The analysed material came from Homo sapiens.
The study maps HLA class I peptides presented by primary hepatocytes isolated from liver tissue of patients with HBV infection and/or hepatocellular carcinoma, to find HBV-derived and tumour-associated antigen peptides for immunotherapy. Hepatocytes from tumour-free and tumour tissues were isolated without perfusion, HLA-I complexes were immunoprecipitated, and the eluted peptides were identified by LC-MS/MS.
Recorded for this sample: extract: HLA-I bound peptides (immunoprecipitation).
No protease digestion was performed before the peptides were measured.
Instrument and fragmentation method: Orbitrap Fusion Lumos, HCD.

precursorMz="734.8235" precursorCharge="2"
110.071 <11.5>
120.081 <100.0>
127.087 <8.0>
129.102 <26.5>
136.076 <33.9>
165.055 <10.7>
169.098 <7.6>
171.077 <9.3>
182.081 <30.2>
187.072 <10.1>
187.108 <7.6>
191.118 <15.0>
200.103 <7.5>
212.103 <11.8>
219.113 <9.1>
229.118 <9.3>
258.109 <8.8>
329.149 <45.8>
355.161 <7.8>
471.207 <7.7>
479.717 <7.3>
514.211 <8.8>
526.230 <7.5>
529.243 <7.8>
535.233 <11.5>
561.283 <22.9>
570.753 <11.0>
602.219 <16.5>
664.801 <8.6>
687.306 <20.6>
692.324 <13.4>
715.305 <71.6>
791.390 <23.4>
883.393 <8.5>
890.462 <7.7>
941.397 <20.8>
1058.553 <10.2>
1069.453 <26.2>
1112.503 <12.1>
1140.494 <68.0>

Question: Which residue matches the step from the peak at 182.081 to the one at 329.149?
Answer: With a residue mass of 147.068, phenylalanine (F) matches the gap of 147.068.

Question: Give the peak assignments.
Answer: {"182.081": "y1+", "329.149": "y2+", "187.072": "b2+", "602.219": "b5+", "715.305": "b6+", "941.397": "b8+", "471.207": "b8++", "1069.453": "b9+", "535.233": "b9++", "1140.494": "b10+", "570.753": "b10++", "526.230": "b9-H2O++", "687.306": "a6+", "1112.503": "a10+", "191.118": "int AF-CO", "200.103": "int QA", "219.113": "int AF", "258.109": "int EQ", "355.161": "int PEQ", "529.243": "int YDHL", "110.071": "immonium H", "120.081": "immonium F", "136.076": "immonium Y"}

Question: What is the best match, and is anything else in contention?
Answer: {"GEYDHLPEQAFY": "99%"}

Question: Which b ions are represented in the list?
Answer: b2, b5, b6, b8, b9 and b10.

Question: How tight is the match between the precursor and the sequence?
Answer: m/z (calc) = 734.8226; error = +1.2 ppm.

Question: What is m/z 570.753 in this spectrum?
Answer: The ion at m/z 570.753 is b10++, corresponding to the first 10 residues (GEYDHLPEQA), charge 2+.

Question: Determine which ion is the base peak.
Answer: Identity of m/z 120.081: immonium F - the immonium ion of phenylalanine.